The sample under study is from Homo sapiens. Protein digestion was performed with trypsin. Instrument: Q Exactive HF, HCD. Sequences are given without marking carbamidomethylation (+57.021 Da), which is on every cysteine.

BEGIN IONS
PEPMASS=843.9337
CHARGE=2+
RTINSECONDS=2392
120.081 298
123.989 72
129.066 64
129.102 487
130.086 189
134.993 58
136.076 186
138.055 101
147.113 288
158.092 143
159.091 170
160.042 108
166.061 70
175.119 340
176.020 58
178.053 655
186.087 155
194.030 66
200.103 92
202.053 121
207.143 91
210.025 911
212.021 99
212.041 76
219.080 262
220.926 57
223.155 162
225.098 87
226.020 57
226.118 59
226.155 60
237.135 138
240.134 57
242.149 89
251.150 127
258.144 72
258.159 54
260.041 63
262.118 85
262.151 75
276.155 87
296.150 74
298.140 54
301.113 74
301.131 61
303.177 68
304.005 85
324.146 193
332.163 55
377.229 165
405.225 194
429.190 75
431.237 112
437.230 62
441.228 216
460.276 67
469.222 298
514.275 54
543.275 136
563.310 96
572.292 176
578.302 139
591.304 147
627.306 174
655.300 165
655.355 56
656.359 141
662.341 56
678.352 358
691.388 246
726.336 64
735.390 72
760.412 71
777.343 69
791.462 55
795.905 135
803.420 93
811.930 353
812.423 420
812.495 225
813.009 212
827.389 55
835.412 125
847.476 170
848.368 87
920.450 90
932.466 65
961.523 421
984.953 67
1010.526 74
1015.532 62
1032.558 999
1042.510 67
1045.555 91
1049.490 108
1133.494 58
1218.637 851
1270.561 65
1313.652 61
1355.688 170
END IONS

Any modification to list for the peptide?
Yes, modified as follows: oxidation on M2.

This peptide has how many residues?
Its length is 14 residues.

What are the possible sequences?
#1 AM[Oxidation]LHWANGVLFQQR | high, 99%

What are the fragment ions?
120.081 [imm F]; 158.092 [y1-NH3]; 159.091 [imm W]; 175.119 [y1]; 219.080 [b2]; 303.177 [y2]; 332.163 [b3]; 405.225 [b4-CH4SO]; 429.190 [internal WANG]; 431.237 [y3]; 437.230 [internal LHW]; 441.228 [a4]; 469.222 [b4]; 578.302 [y4]; 591.304 [b5-CH4SO]; 627.306 [a5]; 655.300 [b5]; 662.341 [b6-CH4SO]; 678.352 [y11 2+]; 691.388 [y5]; 726.336 [b6]; 811.930 [p-CH4SO 2+]; 835.412 [p-NH3 2+]; 847.476 [y7]; 961.523 [y8]; 1015.532 [y9-NH3]; 1032.558 [y9]; 1045.555 [b10-CH4SO]; 1218.637 [y10]; 1355.688 [y11]

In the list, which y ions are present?
y1, y2, y3, y4, y5, y7, y8, y9, y10 and y11.

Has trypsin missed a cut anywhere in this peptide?
No.